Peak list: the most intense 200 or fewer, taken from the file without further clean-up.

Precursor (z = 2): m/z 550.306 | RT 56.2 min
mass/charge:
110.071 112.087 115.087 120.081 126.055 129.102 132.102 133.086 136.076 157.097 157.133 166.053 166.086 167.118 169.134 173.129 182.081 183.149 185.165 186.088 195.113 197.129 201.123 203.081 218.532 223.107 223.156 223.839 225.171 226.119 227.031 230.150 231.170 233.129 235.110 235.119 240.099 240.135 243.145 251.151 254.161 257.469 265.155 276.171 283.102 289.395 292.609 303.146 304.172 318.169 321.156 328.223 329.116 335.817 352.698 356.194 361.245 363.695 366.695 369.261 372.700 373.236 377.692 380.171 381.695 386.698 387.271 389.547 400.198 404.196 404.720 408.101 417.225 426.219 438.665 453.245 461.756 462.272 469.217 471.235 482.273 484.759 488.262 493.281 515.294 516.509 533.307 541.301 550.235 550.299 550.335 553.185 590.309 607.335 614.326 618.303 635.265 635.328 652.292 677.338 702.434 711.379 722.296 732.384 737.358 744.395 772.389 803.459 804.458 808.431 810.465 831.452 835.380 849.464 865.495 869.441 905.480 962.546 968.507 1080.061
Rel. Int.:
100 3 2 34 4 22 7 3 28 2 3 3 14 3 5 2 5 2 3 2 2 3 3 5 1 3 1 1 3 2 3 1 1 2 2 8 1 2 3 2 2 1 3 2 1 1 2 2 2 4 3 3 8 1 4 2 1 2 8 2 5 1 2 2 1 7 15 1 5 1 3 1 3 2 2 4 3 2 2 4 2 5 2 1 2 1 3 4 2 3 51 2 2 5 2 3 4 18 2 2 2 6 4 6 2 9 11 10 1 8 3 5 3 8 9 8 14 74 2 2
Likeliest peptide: HPYRAFPVL [confident]
Modified residues: none
Formula: C54H78N14O11
Monoisotopic mass: 1098.5974 Da
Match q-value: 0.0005
Protein match: GPI-anchor transamidase component PIGT (PIGT, Q969N2)
Position in protein: 376-384
Stretches of unproven order: R4-F6
Labelled peaks:
Imm-H	110.071
y8	962.546
Imm-F	120.081
Imm-Y	136.076
internal-PYRAF	635.328
b6	772.389
y7	865.495
a6	744.395
b2	235.119
b7	869.441
y1	132.102
b6^2	386.698
internal-PYRAFP	732.384
b8^2	484.759
internal-PV-CO	169.134
precursor-H2O^2	541.301
internal-PYR	417.225
internal-PV	197.129
Imm-R-NH3	112.087
y3	328.223
b8	968.507
b3-H2O	380.171
y6	702.434
b7-H2O^2	426.219
internal-PYRA	488.262
b6-H2O^2	377.692
y2	231.170

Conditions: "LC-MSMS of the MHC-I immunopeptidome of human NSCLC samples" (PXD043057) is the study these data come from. Source organism: Homo sapiens. The peptides were analyzed without enzymatic digestion. Analysis was carried out on orbitrap.